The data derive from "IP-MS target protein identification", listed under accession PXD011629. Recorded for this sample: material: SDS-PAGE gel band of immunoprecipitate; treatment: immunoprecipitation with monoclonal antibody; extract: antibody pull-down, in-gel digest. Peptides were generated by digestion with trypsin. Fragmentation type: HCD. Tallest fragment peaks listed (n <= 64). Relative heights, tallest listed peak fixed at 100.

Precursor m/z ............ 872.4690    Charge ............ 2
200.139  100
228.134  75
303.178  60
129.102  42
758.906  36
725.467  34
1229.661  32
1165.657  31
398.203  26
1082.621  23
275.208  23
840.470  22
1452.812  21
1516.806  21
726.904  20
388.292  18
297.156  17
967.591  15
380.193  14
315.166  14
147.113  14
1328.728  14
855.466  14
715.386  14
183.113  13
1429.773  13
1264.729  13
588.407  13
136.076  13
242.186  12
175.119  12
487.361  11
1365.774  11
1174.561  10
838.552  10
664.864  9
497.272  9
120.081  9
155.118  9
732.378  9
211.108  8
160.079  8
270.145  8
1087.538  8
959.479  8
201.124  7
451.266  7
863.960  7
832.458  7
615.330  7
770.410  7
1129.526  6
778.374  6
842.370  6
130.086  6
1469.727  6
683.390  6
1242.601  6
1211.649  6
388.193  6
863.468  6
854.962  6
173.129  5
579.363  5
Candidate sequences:
- NLSTVM(ox)DEIHTVLKK 0.99
Elemental formula: C75H130N20O25S
Calculated monoisotopic mass: 1742.9237 Da
Precursor mass error: -0.1 ppm
Cleavages seen: 13 of 14
Protein's organism: Homo sapiens
Measured neutral mass: 1742.923 Da
Stretches of unproven order: N1-L2
Annotation: 147.113 [y1], 275.208 [y2], 388.292 [y3], 487.361 [y4], 588.407 [y5], 725.467 [y6], 838.552 [y7], 967.591 [y8], 1082.621 [y9], 1229.661 [y10], 615.330 [y10^2+], 1328.728 [y11], 664.864 [y11^2+], 1429.773 [y12], 715.386 [y12^2+], 1516.806 [y13], 758.906 [y13^2+], 228.134 [b2], 315.166 [b3], 1469.727 [b13], 129.102 [y1-H2O], 130.086 [y1-NH3], 1165.657 [y10-CH4SO], 1211.649 [y10-H2O], 1264.729 [y11-CH4SO], 1365.774 [y12-CH4SO], 683.390 [y12-CH4SO^2+], 1452.812 [y13-CH4SO], 726.904 [y13-CH4SO^2+], 211.108 [b2-NH3], 297.156 [b3-H2O], 398.203 [b4-H2O], 497.272 [b5-H2O], 200.139 [a2], 840.470 [parent-CH4SO^2+], 863.468 [parent-H2O^2+], 863.960 [parent-NH3^2+], 173.129 [int(LS-CO)], 183.113 [int(LS-H2O)], 201.124 [int(LS)], 242.186 [int(LK)], 380.193 [int(EIH)], 451.266 [int(IHTV)]